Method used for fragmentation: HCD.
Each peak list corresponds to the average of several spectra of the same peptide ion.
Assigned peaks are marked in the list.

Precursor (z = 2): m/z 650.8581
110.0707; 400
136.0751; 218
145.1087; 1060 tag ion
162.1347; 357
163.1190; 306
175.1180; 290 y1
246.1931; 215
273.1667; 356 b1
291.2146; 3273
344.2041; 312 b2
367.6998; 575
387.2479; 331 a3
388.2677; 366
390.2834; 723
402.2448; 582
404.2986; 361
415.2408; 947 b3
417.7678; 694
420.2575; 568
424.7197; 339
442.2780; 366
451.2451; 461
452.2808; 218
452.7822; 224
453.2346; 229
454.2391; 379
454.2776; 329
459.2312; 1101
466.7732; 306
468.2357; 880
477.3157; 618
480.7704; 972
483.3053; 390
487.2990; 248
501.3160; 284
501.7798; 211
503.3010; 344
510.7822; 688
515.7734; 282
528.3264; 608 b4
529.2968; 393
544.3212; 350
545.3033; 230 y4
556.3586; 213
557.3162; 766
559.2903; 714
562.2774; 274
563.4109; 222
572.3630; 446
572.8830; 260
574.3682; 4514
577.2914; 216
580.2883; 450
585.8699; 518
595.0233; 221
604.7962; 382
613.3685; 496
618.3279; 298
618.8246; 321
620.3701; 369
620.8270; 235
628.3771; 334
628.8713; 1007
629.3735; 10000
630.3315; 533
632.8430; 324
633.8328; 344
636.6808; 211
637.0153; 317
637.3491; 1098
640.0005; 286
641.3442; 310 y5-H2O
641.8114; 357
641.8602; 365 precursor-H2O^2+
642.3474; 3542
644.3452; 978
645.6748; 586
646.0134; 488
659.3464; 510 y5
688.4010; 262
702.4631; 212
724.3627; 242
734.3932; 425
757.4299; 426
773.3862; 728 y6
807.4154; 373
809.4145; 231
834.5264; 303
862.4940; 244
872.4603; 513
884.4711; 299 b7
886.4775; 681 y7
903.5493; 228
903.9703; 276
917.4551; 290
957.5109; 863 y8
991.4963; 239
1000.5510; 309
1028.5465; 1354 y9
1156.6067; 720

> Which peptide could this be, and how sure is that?
(+144.10)-QAALNNQLER (confidence 99%)

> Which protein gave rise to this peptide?
Pescadillo homolog (PES, Q8IIS5), residues 555 to 564.

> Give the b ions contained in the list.
b1, b2, b3, b4 and b7.

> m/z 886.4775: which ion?
m/z 886.4775 is identified as y7, representing the last 7 residues (LNNQLER), charge 1+.